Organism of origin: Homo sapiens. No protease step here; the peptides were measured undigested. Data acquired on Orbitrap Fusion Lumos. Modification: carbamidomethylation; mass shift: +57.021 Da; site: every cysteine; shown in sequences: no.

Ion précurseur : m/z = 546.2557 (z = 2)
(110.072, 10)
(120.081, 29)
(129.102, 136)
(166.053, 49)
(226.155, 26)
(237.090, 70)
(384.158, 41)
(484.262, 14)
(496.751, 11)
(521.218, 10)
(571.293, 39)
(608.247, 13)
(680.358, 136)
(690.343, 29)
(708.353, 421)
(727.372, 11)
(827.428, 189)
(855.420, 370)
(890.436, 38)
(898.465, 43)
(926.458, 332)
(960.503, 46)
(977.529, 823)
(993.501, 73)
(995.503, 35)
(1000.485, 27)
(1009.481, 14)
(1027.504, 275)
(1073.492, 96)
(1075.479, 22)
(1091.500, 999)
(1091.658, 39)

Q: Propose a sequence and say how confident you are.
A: ARQQSHFAM(ox)
How sure: 0.99

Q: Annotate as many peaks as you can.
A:
y1 166.053
y2 237.090
y3 384.158
y4 521.218
y5 608.247
b4 484.262
b5 571.293
b6 708.353
b7 855.420
b8 926.458
b6-H2O 690.343
a6 680.358
a7 827.428
a8 898.465
parent 1091.500
immonium H 110.072
immonium F 120.081

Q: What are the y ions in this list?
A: y1, y2, y3, y4 and y5.